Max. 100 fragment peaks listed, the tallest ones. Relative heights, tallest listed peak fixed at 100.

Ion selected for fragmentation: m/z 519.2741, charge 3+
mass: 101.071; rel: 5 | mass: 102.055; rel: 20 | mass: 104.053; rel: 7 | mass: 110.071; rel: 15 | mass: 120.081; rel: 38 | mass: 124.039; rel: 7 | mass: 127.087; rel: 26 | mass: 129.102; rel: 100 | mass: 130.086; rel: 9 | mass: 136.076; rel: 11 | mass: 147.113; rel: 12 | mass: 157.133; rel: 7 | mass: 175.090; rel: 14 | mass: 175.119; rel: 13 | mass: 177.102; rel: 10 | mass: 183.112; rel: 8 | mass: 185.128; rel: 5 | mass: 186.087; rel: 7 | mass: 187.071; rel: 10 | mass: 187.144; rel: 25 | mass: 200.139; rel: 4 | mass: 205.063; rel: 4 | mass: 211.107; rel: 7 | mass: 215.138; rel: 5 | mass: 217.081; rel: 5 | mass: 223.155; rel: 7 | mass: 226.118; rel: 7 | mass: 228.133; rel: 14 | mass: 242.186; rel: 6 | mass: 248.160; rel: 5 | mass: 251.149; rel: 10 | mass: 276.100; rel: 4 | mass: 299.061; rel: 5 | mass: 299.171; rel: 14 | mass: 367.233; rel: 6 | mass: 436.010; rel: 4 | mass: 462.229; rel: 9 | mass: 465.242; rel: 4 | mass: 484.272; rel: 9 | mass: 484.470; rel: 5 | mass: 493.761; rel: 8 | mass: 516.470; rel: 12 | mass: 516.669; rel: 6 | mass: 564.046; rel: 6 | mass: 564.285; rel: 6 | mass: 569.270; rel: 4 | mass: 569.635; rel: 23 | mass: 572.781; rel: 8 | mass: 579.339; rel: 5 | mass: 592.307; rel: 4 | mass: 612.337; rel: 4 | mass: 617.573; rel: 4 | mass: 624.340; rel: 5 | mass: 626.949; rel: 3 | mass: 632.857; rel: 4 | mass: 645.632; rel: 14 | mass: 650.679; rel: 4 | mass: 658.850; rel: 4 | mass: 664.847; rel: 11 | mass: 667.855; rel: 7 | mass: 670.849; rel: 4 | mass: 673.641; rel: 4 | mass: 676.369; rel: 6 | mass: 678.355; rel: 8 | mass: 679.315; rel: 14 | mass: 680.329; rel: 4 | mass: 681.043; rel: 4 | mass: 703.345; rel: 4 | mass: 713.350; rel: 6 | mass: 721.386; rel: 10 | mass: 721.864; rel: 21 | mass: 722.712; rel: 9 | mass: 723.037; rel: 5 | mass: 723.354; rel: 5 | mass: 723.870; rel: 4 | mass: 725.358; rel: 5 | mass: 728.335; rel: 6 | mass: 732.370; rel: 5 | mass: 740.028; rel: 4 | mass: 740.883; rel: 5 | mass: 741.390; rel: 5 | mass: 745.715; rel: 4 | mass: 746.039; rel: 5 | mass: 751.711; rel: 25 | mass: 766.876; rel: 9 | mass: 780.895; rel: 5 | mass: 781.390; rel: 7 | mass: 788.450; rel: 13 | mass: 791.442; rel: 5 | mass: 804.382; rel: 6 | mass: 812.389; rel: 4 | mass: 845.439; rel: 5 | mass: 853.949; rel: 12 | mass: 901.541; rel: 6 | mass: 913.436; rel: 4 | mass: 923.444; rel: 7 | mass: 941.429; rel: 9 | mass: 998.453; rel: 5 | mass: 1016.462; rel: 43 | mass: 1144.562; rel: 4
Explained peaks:
* 804.38 = y7
* 1016.46 = y9 +PD
* 1144.56 = y10 +K
* 572.78 = y10²⁺
* 664.85 = y12²⁺ +AL
* 721.86 = y13²⁺ +N
* 228.13 = b2 +LN
* 299.17 = b3 +A
* 632.86 = b11²⁺
* 676.37 = b12²⁺ +S
* 740.88 = b13²⁺ +E
* 187.07 = y2-H2O
* 998.45 = y9-H2O
* 713.35 = y13-NH3²⁺
* 211.11 = b2-NH3
* 624.34 = b11-NH3²⁺
* 667.86 = b12-NH3²⁺
* 732.37 = b13-NH3²⁺
* 200.14 = a2
* 102.06 = immonium E
* 741.39 = b13²⁺ M+1
Top hit: LNALKPDNRIESEG, probability 99%
Molecular formula: C65H110N20O24
Monoisotopic mass: 1554.8002 Da
Precursor mass error: +0.2 ppm
Precursor neutral mass: 1554.800 Da

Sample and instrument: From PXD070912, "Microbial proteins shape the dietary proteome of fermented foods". Experimental condition: material: tempeh; extract: SDS lysate, S-Trap tryptic peptides. Protease for the digest: trypsin. The peptide ions were fragmented by HCD; the mass spectrometer was Orbitrap Exploris 480.